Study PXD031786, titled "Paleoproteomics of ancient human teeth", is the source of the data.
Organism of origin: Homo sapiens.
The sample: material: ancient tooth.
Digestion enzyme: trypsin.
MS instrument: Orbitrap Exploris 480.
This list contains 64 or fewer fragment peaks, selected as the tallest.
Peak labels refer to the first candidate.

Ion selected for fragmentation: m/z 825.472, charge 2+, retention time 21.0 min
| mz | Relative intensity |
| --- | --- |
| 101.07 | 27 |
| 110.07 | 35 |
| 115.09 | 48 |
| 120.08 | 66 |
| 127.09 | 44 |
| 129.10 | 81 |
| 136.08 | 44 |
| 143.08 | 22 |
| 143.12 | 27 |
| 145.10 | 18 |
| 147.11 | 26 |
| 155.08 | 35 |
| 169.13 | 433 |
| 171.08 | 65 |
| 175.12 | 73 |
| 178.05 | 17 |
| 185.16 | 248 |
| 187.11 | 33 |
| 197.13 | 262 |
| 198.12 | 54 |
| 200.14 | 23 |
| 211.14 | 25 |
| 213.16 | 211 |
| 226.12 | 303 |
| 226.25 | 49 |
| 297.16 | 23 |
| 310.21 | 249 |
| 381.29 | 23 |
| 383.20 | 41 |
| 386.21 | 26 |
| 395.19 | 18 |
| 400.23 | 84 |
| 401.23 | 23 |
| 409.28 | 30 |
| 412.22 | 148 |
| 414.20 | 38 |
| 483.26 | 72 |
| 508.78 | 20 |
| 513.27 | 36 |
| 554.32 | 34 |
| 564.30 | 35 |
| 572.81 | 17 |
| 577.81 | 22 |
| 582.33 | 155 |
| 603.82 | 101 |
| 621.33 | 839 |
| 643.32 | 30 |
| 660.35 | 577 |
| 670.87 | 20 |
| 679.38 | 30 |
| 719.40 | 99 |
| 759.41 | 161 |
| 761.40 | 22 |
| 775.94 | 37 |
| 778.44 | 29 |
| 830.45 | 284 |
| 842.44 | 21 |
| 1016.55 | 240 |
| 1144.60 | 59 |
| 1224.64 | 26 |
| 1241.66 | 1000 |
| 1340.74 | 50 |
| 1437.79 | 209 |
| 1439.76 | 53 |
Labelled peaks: y1 +R 175.12; y3 +PQ 400.23; y5 +PY 660.35; y6 +V 759.41; y7 +A 830.45; y8 +K(cm) 1016.55; y8 2+ 508.78; y9 +Q 1144.60; y9 2+ 572.81; y10 +P 1241.66; y10 2+ 621.33; y11 +V 1340.74; y11 2+ 670.87; y12 +P 1437.79; y12 2+ 719.40; y13 2+ +L 775.94; b2 +VL 213.16; b3 +P 310.21; b4 +V 409.28; y3-NH3 383.20; y5-NH3 643.32; y9-NH3 2+ 564.30; y10-NH3 1224.64; a2 185.16; a4 381.29; PV-CO internal 169.13; PV internal 197.13; PQ-CO internal 198.12; LP internal 211.14; PQ internal 226.12; PQK(cm) internal 412.22; PQK(cm)A internal 483.26; PQK(cm)AV internal 582.33; PVPQK(cm)A internal 679.38; immonium Q 101.07; immonium Y 136.08
Proposed sequence: VLPVPQK(cm)AVPYPQR
Conf.: 75%
Also possible: none close
Observed mass: 1648.929 Da